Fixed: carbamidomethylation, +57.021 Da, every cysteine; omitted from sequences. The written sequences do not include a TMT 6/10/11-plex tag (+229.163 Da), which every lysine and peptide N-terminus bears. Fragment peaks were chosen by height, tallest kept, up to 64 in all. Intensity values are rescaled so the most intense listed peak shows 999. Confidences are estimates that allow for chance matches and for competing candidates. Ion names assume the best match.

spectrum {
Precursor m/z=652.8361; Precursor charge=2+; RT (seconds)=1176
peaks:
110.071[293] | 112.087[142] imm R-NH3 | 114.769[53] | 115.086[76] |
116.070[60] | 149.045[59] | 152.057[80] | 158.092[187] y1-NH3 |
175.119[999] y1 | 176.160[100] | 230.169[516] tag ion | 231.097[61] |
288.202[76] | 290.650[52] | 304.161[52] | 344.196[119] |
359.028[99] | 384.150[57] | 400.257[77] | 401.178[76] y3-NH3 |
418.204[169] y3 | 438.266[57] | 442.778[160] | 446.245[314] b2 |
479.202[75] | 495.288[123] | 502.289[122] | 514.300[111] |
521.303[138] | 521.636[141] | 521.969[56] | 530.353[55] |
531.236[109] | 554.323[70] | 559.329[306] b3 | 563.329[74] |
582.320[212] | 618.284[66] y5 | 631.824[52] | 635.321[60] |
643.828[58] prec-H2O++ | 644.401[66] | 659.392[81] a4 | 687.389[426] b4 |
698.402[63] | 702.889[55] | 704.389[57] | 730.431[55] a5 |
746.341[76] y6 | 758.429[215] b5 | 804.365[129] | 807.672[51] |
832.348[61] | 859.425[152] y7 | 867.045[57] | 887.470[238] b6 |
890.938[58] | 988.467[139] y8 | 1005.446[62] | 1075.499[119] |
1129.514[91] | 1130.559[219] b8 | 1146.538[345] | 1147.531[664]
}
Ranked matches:
  SEIQAEQDR: near certain, 99%
Modifications: only the fixed ones
Precursor error: +0.4 ppm
Matched intensity: 48%
Bonds covered: 7 of 8
Protein: MICOS complex subunit Mic60 (Immt, Q8CAQ8)
Measured neutral mass: 1303.658 Da
Order taken from the database: Q7-D8

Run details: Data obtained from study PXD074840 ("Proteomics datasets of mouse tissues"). Biological source: Mus musculus. Digest: trypsin. The measurements used Orbitrap Exploris 240 as the mass spectrometer and HCD for fragmentation.